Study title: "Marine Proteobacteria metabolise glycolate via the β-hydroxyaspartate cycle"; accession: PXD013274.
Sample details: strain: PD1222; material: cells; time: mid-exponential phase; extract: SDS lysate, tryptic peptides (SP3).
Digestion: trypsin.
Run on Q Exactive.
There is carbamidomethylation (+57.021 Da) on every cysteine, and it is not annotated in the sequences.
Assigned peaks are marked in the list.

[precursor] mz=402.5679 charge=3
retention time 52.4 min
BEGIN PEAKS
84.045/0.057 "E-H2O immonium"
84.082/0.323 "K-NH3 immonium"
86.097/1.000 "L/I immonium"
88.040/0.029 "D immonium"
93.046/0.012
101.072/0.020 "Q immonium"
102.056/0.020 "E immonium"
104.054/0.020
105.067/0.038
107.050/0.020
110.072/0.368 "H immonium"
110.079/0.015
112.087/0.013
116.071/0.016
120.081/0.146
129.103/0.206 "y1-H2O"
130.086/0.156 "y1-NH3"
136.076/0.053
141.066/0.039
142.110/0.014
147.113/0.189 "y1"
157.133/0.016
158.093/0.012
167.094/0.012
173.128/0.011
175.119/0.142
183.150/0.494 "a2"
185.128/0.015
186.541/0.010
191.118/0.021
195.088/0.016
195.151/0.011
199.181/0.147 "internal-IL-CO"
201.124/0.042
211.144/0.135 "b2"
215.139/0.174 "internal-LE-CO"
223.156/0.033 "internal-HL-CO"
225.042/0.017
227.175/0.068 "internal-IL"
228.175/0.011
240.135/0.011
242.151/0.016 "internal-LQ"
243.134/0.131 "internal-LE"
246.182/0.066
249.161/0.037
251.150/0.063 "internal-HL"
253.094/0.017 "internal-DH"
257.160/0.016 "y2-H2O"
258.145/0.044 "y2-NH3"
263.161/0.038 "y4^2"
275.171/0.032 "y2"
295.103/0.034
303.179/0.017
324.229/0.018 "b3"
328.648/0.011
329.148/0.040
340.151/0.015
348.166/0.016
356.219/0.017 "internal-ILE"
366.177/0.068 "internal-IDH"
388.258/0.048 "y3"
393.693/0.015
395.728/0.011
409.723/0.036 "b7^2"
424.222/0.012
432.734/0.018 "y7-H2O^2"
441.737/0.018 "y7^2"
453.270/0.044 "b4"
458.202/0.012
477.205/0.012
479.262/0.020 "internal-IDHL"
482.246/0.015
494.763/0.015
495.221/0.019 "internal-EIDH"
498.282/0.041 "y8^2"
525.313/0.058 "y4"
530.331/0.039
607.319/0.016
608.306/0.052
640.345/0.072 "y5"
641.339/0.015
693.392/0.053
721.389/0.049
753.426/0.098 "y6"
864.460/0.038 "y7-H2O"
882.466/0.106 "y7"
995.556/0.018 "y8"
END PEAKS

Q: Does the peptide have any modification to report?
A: No, there is none to report.

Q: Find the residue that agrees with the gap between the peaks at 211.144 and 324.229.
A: The residue matching the gap of 113.085 is leucine or isoleucine (L/I), residue mass 113.084.

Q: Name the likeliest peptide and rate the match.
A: PILEIDHLQK
Conf.: confident

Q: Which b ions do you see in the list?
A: b2, b3, b4 and b7.

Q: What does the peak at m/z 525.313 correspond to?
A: The ion at m/z 525.313 is y4, corresponding to the last 4 residues (HLQK), charge 1+.

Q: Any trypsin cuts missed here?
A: It has none.